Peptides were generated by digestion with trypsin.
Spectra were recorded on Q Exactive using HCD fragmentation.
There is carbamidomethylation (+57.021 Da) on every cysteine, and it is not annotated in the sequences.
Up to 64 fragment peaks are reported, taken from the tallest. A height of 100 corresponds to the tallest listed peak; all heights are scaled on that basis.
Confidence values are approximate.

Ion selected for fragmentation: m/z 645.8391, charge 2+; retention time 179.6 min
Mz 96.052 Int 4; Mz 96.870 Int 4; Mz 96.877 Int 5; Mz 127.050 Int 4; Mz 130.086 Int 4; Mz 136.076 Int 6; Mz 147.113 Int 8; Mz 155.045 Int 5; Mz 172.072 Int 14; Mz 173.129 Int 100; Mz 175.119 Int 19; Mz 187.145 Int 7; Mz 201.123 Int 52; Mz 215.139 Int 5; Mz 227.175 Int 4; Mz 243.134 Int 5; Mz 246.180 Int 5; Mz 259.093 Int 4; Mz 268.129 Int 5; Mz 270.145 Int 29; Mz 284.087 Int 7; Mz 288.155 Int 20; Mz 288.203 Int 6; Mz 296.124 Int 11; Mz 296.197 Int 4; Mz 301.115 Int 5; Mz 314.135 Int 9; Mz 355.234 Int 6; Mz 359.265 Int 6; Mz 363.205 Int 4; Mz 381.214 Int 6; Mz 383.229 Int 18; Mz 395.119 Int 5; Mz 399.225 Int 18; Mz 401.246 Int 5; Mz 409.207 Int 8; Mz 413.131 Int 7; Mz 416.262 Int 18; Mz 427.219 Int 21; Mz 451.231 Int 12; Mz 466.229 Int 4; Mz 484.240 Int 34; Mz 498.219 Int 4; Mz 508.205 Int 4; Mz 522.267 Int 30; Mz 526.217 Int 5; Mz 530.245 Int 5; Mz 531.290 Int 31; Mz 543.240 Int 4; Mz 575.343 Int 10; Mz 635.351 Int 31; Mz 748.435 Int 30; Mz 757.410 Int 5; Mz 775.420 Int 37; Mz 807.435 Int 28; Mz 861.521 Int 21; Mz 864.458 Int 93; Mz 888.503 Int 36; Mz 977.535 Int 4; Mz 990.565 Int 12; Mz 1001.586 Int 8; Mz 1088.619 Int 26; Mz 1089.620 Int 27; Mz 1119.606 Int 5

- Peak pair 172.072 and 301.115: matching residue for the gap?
  A residue mass of 129.043, that of glutamate (E), matches the observed gap of 129.043.

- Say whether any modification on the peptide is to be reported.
  No, nothing to report.

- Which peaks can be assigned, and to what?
  175.12 → y1
451.23 → y3
522.27 → y4
635.35 → y5
748.44 → y6
861.52 → y7
990.57 → y8
1119.61 → y9
172.07 → b2
301.12 → b3
543.24 → b5
155.05 → b2-NH3
284.09 → b3-NH3
413.13 → b4-NH3
526.22 → b5-NH3

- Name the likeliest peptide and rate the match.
  GNEELLLAFER
Estimated confidence: near certain, 99%
Likely co-fragmented peptide: SLSLLEASELVK (2+, m/z 644.87): y1 147.11, b2 201.12, y2 246.18, b3 288.16, y3 359.27, y5 575.34, y7 775.42, y8 888.50, y9 1001.59, y10 1088.62